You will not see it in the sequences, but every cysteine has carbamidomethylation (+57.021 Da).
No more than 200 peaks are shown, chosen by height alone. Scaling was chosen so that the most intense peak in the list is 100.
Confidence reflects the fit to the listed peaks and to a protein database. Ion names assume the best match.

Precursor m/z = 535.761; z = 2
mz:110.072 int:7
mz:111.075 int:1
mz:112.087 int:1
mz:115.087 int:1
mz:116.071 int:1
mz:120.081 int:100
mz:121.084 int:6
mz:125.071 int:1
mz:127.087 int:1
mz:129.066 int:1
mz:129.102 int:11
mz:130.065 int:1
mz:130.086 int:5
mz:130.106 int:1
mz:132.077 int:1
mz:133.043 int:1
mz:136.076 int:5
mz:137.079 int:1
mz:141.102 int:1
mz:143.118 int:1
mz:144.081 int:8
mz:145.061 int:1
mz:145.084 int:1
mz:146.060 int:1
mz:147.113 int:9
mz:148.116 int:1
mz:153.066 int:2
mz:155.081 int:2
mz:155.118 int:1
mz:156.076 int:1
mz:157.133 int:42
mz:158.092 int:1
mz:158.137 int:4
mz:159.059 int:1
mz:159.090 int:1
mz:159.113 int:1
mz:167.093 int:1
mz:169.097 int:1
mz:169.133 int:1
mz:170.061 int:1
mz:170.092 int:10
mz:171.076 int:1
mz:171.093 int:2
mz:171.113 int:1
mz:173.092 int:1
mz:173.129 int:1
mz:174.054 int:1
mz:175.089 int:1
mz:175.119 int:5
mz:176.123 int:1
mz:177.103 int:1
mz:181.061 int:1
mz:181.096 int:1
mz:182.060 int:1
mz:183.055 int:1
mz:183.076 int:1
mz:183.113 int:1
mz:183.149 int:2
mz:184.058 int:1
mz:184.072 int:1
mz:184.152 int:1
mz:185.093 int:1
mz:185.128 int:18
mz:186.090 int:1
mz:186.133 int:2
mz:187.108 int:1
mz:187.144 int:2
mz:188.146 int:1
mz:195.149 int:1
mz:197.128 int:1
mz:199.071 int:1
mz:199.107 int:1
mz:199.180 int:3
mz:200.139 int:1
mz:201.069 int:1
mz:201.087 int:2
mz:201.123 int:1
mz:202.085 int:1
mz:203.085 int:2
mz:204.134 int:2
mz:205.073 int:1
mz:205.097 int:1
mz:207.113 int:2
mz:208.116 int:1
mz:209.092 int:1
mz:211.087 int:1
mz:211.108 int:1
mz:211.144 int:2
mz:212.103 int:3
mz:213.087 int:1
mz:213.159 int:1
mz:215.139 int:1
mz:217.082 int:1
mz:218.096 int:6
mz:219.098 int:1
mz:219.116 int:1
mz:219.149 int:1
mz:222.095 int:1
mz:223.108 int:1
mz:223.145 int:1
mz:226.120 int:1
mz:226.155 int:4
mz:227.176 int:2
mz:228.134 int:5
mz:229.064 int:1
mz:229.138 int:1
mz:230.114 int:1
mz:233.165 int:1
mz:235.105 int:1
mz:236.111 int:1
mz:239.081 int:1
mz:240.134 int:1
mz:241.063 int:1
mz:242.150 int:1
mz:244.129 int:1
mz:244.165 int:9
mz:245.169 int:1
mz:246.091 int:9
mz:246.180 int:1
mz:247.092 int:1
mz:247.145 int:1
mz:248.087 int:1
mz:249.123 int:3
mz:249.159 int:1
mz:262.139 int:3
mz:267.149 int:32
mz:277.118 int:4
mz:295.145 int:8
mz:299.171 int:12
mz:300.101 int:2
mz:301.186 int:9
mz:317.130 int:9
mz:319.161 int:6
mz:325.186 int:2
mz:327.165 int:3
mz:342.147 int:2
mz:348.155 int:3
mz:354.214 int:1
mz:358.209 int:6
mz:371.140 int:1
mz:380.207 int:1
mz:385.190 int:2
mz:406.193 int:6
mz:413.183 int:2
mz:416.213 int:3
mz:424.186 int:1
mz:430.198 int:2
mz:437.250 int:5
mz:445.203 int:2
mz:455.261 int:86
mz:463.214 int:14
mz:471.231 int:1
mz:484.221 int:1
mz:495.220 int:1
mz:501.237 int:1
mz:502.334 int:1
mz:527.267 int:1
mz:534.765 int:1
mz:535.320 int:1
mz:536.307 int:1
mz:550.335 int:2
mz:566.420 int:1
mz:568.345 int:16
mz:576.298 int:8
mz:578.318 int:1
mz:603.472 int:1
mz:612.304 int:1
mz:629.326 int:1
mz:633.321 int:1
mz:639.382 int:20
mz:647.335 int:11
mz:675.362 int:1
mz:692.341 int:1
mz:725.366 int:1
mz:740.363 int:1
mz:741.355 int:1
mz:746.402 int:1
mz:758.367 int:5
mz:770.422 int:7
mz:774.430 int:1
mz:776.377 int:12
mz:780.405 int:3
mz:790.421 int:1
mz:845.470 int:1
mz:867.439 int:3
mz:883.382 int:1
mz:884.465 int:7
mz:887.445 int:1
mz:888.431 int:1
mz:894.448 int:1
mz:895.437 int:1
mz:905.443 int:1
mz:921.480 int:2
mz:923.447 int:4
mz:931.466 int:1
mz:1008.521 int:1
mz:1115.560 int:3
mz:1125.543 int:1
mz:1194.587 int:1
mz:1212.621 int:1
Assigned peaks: 147.113 [y1+ +K]; 262.139 [y2+ +D]; 319.161 [y3+ +G]; 406.193 [y4+ +S]; 463.214 [y5+ +G]; 576.298 [y6+ +L]; 647.335 [y7+ +A]; 776.377 [y8+ +E]; 923.447 [y9+ +F]; 295.145 [b2+ +FF]; 424.186 [b3+ +E]; 495.220 [b4+ +A]; 129.102 [y1-H2O+]; 130.086 [y1-NH3+]; 244.129 [y2-H2O+]; 445.203 [y5-H2O+]; 223.108 [y5-H2O++]; 629.326 [y7-H2O+]; 758.367 [y8-H2O+]; 905.443 [y9-H2O+]; 267.149 [a2+]; 242.150 [int(ALG)]; 348.155 [int(FEA)]; 120.081 [Imm-F]; 121.084 [Imm-F isotope]; 130.106 [y1-H2O+ isotope]; 148.116 [y1+ isotope]
Proposed sequence: FFEALGSGDK (secure)
Modified residues: none; Molecular formula: C49H71N11O16; Theoretical neutral mass: 1069.5080 Da; Bond coverage: 9 of 9; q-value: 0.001

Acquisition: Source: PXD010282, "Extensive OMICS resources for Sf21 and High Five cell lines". Organisms in this study: Spodoptera frugiperda and Trichoplusia ni. Recorded for this sample: strain: Sf21; material: cells; extract: tryptic peptides, high pH reversed-phase prefractionated; method: MaxQuant Andromeda peak list, HCD FTMS. Enzyme used for proteolysis: trypsin. Note that fragments of known charge are reported as if singly charged.